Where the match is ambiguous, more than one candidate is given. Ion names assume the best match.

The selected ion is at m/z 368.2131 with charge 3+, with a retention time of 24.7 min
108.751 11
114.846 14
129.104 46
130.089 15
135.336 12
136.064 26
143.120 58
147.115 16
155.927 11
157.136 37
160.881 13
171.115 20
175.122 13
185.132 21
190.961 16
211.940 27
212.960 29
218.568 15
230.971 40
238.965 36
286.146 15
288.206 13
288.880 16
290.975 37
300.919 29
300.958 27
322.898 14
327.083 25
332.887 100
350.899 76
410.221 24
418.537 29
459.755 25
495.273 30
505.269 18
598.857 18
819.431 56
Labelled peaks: y1 at 147.115, y5 at 505.269, y8 at 819.431, y8++ at 410.221, y9++ at 459.755, y10++ at 495.273, b2 at 185.132, y1-H2O at 129.104, y1-NH3 at 130.089, a2 at 157.136, internal-VAD at 286.146
Top candidate: IAVADKASAEK (0.99)
Formula: C47H83N13O17
Precursor error: +13.1 ppm
Explained intensity: 29%
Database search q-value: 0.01
Organism: Brochothrix thermosphacta
Neutral mass: 1101.617 Da
Order taken from the database: A4-K6, A7-E10

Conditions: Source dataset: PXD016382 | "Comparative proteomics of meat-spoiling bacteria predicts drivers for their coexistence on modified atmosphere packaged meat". The protease here was trypsin. For these measurements the instrument was Q Exactive HF-X and fragmentation was done by HCD.